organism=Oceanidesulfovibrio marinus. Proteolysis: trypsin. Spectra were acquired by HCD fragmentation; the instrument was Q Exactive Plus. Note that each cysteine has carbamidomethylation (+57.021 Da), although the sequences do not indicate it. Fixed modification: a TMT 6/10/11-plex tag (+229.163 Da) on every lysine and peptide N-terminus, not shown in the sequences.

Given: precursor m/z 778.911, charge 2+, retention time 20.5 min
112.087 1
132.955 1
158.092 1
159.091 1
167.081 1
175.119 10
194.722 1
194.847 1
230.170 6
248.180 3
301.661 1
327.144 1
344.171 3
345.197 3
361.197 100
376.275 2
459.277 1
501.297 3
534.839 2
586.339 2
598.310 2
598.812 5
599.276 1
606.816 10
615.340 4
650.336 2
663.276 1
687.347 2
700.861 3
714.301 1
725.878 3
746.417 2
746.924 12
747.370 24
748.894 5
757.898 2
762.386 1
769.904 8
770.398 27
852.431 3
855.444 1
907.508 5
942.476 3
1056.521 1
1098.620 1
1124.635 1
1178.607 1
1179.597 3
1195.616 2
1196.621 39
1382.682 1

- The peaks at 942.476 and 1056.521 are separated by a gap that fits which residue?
  A gap of 114.045 fits asparagine (N), residue mass 114.043.

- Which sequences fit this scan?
  DRNPGALQDWR
Match confidence: confident

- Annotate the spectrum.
  361.197 = y2 | 1196.621 = b9 | 770.398 = precursor-NH3++ | 175.119 = y1 | 606.816 = y10++ | 769.904 = precursor-H2O++ | 230.170 = intact tag | 598.812 = b9++ | 615.340 = b3 | 1179.597 = b9-NH3 | 345.197 = b1 | 501.297 = b2 | 942.476 = y8 | 344.171 = y2-NH3 | 598.310 = b3-NH3 | 1178.607 = b9-H2O | 112.087 = imm. R-NH3 | 1056.521 = y9 | 159.091 = imm. W | 158.092 = y1-NH3

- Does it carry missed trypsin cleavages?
  Yes; the enzyme missed 1, after R2.

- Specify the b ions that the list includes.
  b1, b2, b3 and b9.